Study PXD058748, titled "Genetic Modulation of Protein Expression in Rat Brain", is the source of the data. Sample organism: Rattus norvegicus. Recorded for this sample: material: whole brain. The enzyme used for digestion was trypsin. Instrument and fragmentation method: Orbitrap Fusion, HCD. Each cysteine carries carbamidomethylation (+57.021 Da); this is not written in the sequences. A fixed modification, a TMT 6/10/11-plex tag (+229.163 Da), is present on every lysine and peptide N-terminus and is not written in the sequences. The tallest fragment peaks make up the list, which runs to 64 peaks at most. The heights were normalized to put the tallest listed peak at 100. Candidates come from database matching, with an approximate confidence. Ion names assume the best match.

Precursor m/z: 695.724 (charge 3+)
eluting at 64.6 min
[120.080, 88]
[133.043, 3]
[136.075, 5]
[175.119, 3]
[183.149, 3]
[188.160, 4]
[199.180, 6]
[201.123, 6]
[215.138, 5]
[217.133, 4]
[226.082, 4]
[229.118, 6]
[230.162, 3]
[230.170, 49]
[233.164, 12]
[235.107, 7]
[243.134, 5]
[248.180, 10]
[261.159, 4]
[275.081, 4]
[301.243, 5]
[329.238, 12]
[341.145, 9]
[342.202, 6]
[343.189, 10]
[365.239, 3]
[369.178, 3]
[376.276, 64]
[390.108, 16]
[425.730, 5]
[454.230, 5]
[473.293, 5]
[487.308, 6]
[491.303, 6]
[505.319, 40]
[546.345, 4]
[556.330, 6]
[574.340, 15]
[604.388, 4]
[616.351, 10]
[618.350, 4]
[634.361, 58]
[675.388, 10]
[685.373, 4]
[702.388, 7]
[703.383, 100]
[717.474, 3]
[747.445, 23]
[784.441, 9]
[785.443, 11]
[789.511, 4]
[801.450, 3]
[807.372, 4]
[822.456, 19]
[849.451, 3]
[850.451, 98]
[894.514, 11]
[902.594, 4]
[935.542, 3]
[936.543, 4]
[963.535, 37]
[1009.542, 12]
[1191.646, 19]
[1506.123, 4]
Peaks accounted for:
mz,ion
376.276,y1 +K
505.319,y2 +E
634.361,y3 +E
747.445,y4 +L
894.514,y5 +F
1009.542,y6 +D
329.238,b1 +V
473.293,b3 +SG
574.340,b4 +T
703.383,b5 +E
850.451,b6 +F
963.535,b7 +I
1191.646,b9 +ID
487.308,y2-H2O
616.351,y3-H2O
556.330,b4-H2O
685.373,b5-H2O
301.243,a1
546.345,a4
675.388,a5
822.456,a6
935.542,a7
201.123,internal ID-CO
215.138,internal LE-CO
229.118,internal ID
233.164,internal FI-CO
243.134,internal LE
261.159,internal FI
342.202,internal IID
120.080,immonium F
230.170,whole tag
Suggested sequence: VSGTEFIIDFLEEK
Est. probability: 99%
Lower-ranked matches: -
PTMs: only the fixed ones
Formula: C91[13C]8H155N17[15N]2O29
Monoisotopic mass: 2084.1447 Da
Intensity explained: 81%
Bonds covered: 12 of 13
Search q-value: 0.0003
Precursor neutral mass: 2084.150 Da
Order not shown by the fragments: S2-G3